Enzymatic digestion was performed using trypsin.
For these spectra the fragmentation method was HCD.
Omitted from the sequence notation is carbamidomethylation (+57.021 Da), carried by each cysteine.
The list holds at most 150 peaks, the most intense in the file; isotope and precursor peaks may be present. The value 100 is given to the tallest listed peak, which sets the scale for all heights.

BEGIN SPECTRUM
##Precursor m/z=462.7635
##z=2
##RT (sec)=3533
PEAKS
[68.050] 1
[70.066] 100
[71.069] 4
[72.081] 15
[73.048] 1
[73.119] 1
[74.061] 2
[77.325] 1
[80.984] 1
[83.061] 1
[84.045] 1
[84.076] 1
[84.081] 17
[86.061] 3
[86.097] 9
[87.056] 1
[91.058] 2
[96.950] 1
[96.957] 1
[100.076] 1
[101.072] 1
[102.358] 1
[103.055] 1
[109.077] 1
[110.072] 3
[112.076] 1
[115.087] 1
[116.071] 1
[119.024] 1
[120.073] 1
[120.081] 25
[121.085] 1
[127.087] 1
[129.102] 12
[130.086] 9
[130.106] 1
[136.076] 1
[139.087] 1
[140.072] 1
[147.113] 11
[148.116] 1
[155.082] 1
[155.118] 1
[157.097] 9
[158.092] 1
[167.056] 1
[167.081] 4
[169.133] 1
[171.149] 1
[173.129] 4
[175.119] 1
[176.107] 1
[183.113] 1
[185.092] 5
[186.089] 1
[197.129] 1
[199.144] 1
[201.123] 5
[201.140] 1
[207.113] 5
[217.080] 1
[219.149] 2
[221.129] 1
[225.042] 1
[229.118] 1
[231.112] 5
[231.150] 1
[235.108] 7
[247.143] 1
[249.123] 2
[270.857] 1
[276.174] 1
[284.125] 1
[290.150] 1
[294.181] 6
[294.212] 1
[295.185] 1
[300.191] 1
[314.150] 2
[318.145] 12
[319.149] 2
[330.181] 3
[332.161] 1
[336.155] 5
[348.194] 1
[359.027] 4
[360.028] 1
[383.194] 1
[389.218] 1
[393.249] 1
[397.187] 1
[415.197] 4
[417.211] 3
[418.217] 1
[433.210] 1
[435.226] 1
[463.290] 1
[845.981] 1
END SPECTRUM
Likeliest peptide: PSFTVVFK
Est. probability: 0.99
Not ruled out: none
Bond coverage: 6 of 7
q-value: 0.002
Neutral mass: 923.512 Da
Assignments:
mz,ion
147.113,y1
294.181,y2
393.249,y3
185.092,b2
332.161,b3
433.210,b4
129.102,y1-H2O
130.086,y1-NH3
167.081,b2-H2O
314.150,b3-H2O
415.197,b4-H2O
157.097,a2
171.149,int VV-CO
173.129,int TV-CO
183.113,int TV-H2O
199.144,int VV
201.123,int TV
207.113,int SF-CO
219.149,int VF-CO
221.129,int FT-CO
231.112,int FT-H2O
235.108,int SF
247.143,int VF
249.123,int FT
300.191,int TVV
318.145,int SFT-H2O
330.181,int FTV-H2O
336.155,int SFT
348.194,int FTV
435.226,int SFTV
70.066,P immonium
72.081,V immonium
74.061,T immonium
84.081,K-NH3 immonium
120.081,F immonium
71.069,P immonium 13C
121.085,F immonium 13C
130.106,y1-H2O 13C
148.116,y1 13C
295.185,y2 13C
319.149,int SFT-H2O 13C